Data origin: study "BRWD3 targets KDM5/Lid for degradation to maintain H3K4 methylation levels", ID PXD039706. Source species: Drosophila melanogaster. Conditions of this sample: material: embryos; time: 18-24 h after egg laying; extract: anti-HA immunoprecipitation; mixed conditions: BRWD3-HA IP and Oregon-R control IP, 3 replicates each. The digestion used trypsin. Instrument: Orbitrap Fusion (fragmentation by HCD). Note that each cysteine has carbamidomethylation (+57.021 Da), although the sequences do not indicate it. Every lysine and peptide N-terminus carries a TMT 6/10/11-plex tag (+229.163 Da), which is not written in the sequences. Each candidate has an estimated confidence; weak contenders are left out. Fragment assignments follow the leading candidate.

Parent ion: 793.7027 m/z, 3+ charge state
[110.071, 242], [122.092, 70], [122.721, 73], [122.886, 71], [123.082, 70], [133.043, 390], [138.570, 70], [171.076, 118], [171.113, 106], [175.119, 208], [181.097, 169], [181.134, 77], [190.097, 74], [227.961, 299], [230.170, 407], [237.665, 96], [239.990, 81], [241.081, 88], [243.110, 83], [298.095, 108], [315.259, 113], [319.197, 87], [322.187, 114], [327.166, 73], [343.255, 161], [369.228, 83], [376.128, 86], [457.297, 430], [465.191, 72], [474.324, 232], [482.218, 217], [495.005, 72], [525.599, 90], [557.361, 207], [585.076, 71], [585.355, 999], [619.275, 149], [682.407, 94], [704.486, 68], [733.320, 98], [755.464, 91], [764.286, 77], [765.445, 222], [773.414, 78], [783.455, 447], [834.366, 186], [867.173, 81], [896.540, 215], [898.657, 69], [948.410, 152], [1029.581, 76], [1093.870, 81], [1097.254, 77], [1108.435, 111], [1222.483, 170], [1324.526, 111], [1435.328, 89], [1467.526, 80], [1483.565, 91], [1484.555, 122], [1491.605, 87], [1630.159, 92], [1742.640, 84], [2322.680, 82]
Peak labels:
- 175.119: y1
- 322.187: y2
- 482.218: y3
- 619.275: y4
- 733.320: y5
- 834.366: y6
- 948.410: y7
- 1108.435: y8
- 1222.483: y9
- 1483.565: y11
- 343.255: b1
- 457.297: b2
- 585.355: b3
- 682.407: b4
- 783.455: b5
- 896.540: b6
- 465.191: y3-NH3
- 765.445: b5-H2O
- 315.259: a1
- 557.361: a3
- 755.464: a5
- 243.110: int. NQ
- 298.095: int. HC
- 327.166: int. QPT
- 376.128: int. CTN
- 110.071: immonium H
- 133.043: immonium C(cam)
- 230.170: cleaved tag
Putative peptide: INQPTLCTNCNTNHCFR, secure, 99%
Chemical formula: C94[13C]4H156N31[15N]O31S3; Theoretical neutral mass: 2378.0881 Da; Intensity explained: 63%; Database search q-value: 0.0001; Protein's organism: Drosophila melanogaster; Residues whose order the peaks leave open: C7-T8